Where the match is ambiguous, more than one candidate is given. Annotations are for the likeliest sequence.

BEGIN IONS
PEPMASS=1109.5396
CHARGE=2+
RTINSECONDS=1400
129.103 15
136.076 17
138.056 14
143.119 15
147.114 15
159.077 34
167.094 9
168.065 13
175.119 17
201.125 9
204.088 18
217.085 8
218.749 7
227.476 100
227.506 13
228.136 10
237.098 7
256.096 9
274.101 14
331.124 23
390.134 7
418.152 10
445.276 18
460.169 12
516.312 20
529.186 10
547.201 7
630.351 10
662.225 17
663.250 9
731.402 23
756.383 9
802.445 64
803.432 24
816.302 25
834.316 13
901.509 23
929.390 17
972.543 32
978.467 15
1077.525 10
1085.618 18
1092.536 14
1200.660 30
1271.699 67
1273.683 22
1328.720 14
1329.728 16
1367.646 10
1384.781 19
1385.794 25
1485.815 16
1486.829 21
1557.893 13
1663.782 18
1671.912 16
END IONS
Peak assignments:
ion	m/z
y(1)	147.114
y(4)	445.276
y(5)	516.312
y(6)	630.351
y(7)	731.402
y(8)	802.445
y(9)	901.509
y(10)	972.543
y(11)	1085.618
y(12)	1200.660
y(13)	1271.699
y(14)	1384.781
y(15)	1485.815
y(17)	1671.912
b(3)	331.124
b(4)	418.152
b(5)	547.201
b(6)	662.225
b(8)	834.316
y(1)-H2O	129.103
b(5)-H2O	529.186
b(8)-H2O	816.302
b(9)-H2O	929.390
int GES	274.101
y(14) isotope	1385.794
y(15) isotope	1486.829
Proposed sequence: (+57.02)-SGESEDATIADIAVATNAGQIK
Match confidence: 50%
Lower-ranked matches: SGE(+57.02)SEDATIADIAVATNAGQIK (confidence 15%)
The peaks do not settle the modification site.

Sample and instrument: Protein digestion was performed with trypsin. Instrument = Q Exactive HF; fragmentation = HCD.